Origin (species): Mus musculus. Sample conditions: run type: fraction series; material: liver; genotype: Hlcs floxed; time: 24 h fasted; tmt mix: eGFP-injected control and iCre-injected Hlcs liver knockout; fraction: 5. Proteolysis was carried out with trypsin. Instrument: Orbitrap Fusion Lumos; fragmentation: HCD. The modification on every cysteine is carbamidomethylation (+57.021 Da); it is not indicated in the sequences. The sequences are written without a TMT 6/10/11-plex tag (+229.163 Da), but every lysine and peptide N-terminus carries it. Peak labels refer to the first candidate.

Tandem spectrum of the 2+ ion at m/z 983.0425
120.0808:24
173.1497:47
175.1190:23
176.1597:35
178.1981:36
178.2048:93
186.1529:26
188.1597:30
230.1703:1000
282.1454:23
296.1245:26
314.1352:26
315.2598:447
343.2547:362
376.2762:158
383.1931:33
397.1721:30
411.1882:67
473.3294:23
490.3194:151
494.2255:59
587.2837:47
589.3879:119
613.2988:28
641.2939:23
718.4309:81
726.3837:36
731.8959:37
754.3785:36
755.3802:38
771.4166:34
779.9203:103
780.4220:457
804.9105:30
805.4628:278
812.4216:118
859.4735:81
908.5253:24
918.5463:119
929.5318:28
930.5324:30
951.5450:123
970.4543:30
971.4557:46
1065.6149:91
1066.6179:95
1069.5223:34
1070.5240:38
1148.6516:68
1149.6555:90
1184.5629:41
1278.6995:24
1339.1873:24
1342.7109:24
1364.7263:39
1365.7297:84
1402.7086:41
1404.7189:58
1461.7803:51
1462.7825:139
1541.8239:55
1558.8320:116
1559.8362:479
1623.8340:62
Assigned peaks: 120.0808: imm(F), 230.1703: intact tag, 282.1454: int PPS, 296.1245: int PSE-H2O, 314.1352: int PSE, 315.2598: a1, 343.2547: b1, 376.2762: y1, 411.1882: int PPSE, 490.3194: y2, 589.3879: y3, 718.4309: y4, 805.4628: y5, 918.5463: y6, 1065.6149: y7, 1066.6179: y7 M+1, 1148.6516: y8-CH4SO, 1149.6555: y8-CH4SO M+1, 1364.7263: y10-CH4SO, 1461.7803: y11-CH4SO, 1558.8320: y12-CH4SO
Hits: {"IPPSEM(+15.99)FLSEVNK": "99%"}
Elemental formula: C83[13C]8H147N17[15N]2O26S
Calculated mass: 1964.0694 Da
Backbone bonds with an ion: 8 of 12
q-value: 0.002
Source protein: Cysteine--tRNA ligase, cytoplasmic (Cars1, Q9ER72)
Taxon: Mus musculus
Order not shown by the fragments: P2-M6